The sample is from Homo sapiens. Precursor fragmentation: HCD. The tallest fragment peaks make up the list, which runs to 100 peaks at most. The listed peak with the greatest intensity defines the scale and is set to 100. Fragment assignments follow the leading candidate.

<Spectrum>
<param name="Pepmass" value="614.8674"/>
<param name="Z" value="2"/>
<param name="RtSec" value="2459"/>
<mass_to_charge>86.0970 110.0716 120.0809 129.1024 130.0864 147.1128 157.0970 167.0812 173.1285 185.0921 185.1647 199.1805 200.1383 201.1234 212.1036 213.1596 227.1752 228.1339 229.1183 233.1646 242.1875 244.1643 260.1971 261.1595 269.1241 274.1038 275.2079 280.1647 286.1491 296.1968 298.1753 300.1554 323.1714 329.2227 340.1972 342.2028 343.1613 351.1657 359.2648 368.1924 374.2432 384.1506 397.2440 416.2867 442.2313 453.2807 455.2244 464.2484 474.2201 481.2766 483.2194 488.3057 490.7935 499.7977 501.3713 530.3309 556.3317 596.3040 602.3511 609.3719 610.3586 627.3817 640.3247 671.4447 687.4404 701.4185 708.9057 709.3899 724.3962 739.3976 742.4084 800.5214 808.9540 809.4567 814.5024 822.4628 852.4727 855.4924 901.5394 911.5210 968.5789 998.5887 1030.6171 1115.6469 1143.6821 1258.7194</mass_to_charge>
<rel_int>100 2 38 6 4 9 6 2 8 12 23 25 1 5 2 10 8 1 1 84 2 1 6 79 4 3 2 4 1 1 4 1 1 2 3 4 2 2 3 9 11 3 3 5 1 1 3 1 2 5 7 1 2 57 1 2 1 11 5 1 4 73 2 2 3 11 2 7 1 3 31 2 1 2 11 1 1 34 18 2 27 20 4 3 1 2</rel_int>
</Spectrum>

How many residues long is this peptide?
Length: 11 residues.

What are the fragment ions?
y_1 147.1128
y_2 260.1971
y_3 359.2648
y_4 416.2867
y_5 530.3309
y_6 627.3817
y_7 742.4084
y_8 855.4924
y_9 968.5789
y_10 1115.6469
b_2 261.1595
b_3 374.2432
b_5 602.3511
y_1-H2O 129.1024
y_1-NH3 130.0864
y_2-H2O 242.1875
y_6-NH3 610.3586
y_7-H2O 724.3962
a_2 233.1646
int(GV) 157.0970
int(VI-CO) 185.1647
int(II-CO) 199.1805
int(ID-CO) 201.1234
int(PN) 212.1036
int(VI) 213.1596
int(II) 227.1752
int(ID) 229.1183
int(PNG) 269.1241
int(IID) 342.2028
int(PNGV) 368.1924
int(DPNG) 384.1506
int(PNGVI) 481.2766
Imm-L/I 86.0970
Imm-F 120.0809

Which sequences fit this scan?
LFIIDPNGVIK, 0.99

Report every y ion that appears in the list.
y1, y2, y3, y4, y5, y6, y7, y8, y9 and y10.

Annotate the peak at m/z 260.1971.
The peak at m/z 260.1971 is assigned to y_2, which represents the last 2 residues (IK), charge 1+.

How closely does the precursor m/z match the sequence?
Against the calculated m/z of 614.8686, the error is -2.0 ppm.